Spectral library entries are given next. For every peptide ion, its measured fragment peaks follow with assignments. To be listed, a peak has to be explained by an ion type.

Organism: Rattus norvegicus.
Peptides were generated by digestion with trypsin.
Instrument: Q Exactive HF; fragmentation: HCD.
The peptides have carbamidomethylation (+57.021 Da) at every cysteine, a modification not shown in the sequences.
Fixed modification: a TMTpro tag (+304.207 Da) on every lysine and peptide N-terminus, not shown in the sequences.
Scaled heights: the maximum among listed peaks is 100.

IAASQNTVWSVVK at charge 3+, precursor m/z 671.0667
159.092 : 60% immonium W; 198.088 : 31% int. SQ-H2O; 216.098 : 23% int. SQ; 243.109 : 5% int. QN; 256.108 : 13% int. WS-H2O;
274.119 : 6% int. WS; 305.215 : 23% intact tag; 390.304 : 16% a1; 418.299 : 58% b1; 451.320 : 85% y1;
489.336 : 72% b2; 532.379 : 7% a3; 550.389 : 100% y2; 560.373 : 91% b3; 619.410 : 4% a4;
629.395 : 19% b4-H2O; 647.406 : 44% b4; 649.458 : 19% y3; 736.490 : 26% y4; 747.469 : 6% a5;
757.454 : 15% b5-H2O; 775.464 : 41% b5; 889.509 : 16% b6; 922.569 : 14% y5; 972.544 : 19% b7-H2O;
990.555 : 13% b7; 1089.623 : 5% b8
Confidence: very high

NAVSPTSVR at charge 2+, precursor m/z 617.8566
158.092 : 28% y1-NH3; 175.119 : 100% y1; 257.161 : 10% y2-NH3; 268.129 : 20% int. SPT-H2O; 274.187 : 13% y2;
286.139 : 9% int. SPT; 305.214 : 21% intact tag; 344.192 : 11% y3-NH3; 361.218 : 8% y3; 385.208 : 7% int. VSPT;
419.257 : 27% b1; 462.299 : 7% a2; 490.294 : 34% b2; 542.293 : 27% y5-NH3; 559.319 : 17% y5;
561.367 : 7% a3; 589.362 : 36% b3; 629.325 : 12% y6-NH3; 646.351 : 15% y6; 658.384 : 9% b4-H2O;
676.394 : 37% b4; 745.419 : 10% y7; 816.457 : 13% y8
Confidence: very high

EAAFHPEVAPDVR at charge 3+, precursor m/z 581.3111
120.081 : 14% immonium F; 158.092 : 7% y1-NH3; 175.119 : 33% y1; 199.108 : 12% int. PE-CO; 213.087 : 8% int. PD;
227.102 : 23% int. PE; 235.119 : 4% int. HP; 257.161 : 9% y2-NH3; 274.187 : 100% y2; 305.214 : 11% intact tag;
312.155 : 4% int. PDV; 326.171 : 12% int. PEV; 397.208 : 5% int. PEVA; 406.262 : 3% a1; 430.732 : 5% b5^2;
434.257 : 16% b1; 469.240 : 8% y4-NH3; 477.299 : 3% a2; 486.267 : 4% y4; 505.294 : 24% b2;
543.780 : 4% b7^2; 548.336 : 7% a3; 557.304 : 6% y5; 576.331 : 51% b3; 610.315 : 3% y11-H2O^2;
656.372 : 14% y6; 695.405 : 13% a4; 723.400 : 31% b4; 785.415 : 8% y7; 832.463 : 4% a5;
860.458 : 4% b5; 882.468 : 24% y8
Confidence: very high